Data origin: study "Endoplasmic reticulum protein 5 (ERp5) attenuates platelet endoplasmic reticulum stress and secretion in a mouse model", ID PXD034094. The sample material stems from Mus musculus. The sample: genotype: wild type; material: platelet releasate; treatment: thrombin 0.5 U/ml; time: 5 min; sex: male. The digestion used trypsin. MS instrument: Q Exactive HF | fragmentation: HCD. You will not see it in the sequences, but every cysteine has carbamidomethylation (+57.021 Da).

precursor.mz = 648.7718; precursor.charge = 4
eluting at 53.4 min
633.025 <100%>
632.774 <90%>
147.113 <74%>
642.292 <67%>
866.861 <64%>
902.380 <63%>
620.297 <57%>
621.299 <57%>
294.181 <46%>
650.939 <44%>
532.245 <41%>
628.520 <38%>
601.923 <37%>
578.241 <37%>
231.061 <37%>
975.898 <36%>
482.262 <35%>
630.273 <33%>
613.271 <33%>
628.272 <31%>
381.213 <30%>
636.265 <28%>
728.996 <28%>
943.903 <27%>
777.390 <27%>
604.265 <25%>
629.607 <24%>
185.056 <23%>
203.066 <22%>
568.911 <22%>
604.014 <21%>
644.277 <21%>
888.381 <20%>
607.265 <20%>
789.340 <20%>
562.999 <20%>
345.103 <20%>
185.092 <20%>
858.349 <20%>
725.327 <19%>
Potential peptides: {"DDNPSLPPFERPEAEAM[+15.9949]CTSFK and a calcium ion in place of two protons (+37.947 Da), position not fixed by the fragments": "tentative, 40%"}
Precursor neutral mass: 2591.058 Da
Peak assignments:
- y1, 147.113
- int PS, 185.092
- a2, 203.066
- b2, 231.061
- y2, 294.181
- b3, 345.103
- y3, 381.213
- y4, 482.262
- p-CH4SO(4+), 632.774
- p-CH4SO(4+) M+1, 633.025
- y5, 642.292
- y16(3+), 650.939
- y6-CH4SO, 725.327
- b15-NH3(2+), 858.349
- b15(2+), 866.861
- b16(2+), 902.380
- b17(2+), 975.898